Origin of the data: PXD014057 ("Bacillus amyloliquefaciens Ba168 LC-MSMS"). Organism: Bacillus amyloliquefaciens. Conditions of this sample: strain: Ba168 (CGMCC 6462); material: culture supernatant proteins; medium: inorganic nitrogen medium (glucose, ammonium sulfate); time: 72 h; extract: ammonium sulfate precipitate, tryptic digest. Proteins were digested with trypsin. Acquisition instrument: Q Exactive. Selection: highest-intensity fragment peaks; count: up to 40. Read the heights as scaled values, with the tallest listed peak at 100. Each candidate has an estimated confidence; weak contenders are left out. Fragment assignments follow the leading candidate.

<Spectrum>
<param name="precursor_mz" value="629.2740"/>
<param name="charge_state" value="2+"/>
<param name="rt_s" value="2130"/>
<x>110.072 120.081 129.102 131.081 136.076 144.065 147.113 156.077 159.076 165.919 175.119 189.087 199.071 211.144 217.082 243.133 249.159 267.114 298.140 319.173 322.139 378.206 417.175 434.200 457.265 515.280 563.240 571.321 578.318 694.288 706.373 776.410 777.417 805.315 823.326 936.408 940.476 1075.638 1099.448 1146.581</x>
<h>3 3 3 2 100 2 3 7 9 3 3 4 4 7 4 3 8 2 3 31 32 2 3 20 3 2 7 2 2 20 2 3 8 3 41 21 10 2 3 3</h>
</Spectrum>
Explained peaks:
mz,ion
131.081,a2
136.076,imm(Y)
159.076,b2
175.119,y1
243.133,int IE
319.173,y3
322.139,b3
417.175,y4-NH3
434.200,y4
563.240,y5
694.288,y6
805.315,y7-H2O
823.326,y7
936.408,y8
Possible peptides: {"TGYIEMEN[Deamidated]GSR": 0.99}
Modifications: deamidation on N8; Chemical formula: C51H80N14O21S; Theoretical neutral mass: 1256.5343 Da; Precursor error: -0.7 ppm; Cleavages seen: 8 of 10; Neutral mass: 1256.533 Da; Residues the ladder does not order: T1-G2, G9-S10